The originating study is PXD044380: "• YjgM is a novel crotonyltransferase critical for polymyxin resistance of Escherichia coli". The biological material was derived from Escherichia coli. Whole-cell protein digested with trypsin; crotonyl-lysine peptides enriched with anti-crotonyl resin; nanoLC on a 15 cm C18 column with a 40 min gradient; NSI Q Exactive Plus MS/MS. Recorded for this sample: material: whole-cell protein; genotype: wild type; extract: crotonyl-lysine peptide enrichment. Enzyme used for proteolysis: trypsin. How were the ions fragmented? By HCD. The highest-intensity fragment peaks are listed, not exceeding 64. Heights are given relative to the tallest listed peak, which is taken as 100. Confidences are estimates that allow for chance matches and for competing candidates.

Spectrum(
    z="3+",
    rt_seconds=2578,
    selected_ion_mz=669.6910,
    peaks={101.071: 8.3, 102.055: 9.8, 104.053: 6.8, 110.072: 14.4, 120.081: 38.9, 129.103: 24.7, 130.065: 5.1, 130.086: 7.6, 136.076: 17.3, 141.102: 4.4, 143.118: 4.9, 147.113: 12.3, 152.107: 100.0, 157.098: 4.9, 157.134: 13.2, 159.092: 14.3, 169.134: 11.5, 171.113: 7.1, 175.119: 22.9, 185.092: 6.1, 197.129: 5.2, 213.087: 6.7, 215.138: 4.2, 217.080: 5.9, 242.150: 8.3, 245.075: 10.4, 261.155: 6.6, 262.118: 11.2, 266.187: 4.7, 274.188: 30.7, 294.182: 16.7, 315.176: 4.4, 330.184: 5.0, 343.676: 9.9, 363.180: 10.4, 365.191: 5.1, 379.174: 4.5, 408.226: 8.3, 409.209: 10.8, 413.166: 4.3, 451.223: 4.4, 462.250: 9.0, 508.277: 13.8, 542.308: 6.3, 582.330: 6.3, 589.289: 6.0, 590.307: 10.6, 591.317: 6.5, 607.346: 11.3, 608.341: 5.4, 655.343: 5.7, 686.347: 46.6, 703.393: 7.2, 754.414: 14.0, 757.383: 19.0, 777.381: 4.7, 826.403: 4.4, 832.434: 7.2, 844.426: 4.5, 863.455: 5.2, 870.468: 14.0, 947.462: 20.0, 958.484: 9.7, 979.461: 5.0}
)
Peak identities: 102.055 -> imm E; 143.118 -> a2; 159.092 -> imm W; 171.113 -> b2; 175.119 -> y1; 242.150 -> b3; 274.188 -> y2; 343.676 -> y6(2+); 413.166 -> int PAED; 582.330 -> y10(2+); 589.289 -> y5; 686.347 -> y6; 757.383 -> b7; 826.403 -> b8-18; 844.426 -> b8; 870.468 -> y8
First choice: LGAWDTLSPK[Crotonyl]LAPAEDVR (prob. 0.99)
PTMs: crotonylation on K10
Chemical formula: C91H143N23O28
Calculated monoisotopic mass: 2006.0473 Da
Share of listed intensity explained: 28%
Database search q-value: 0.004
Protein match: Molybdate-binding protein ModA (modA, P37329)
Location: 160-177
Precursor neutral mass: 2006.051 Da
Stretches of unproven order: L1-G2, W4-L7, P9-K10, L11-A12, A14-D16